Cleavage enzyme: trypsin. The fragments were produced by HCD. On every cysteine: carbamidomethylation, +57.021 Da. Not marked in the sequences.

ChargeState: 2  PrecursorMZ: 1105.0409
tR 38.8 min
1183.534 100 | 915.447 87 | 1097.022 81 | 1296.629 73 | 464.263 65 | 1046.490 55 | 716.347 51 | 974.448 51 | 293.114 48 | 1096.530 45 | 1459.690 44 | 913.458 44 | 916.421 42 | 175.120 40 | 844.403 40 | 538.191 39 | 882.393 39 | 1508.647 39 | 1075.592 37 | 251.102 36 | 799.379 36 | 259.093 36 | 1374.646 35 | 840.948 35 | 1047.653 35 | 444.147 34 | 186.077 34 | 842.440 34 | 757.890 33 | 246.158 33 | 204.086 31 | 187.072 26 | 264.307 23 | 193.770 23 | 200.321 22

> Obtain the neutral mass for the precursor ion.
It comes to 2208.067 Da, via (m/z − 1.00728) × 2.

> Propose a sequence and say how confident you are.
ALLNNSHYLHMAQHDFAAR (very high, 99%)

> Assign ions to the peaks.
- 1183.534: y10
- 915.447: y8
- 1296.629: y11
- 464.263: y4
- 1046.490: y9
- 716.347: y6
- 1096.530: prec-NH3++
- 1459.690: y12
- 913.458: b8
- 175.120: y1
- 844.403: y7
- 246.158: y2

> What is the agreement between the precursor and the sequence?
Compared with the calculated m/z (1105.0396), the error amounts to +1.2 ppm.

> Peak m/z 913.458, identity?
The annotation at m/z 913.458 is b8, which stands for the first 8 residues (ALLNNSHY), charge 1+.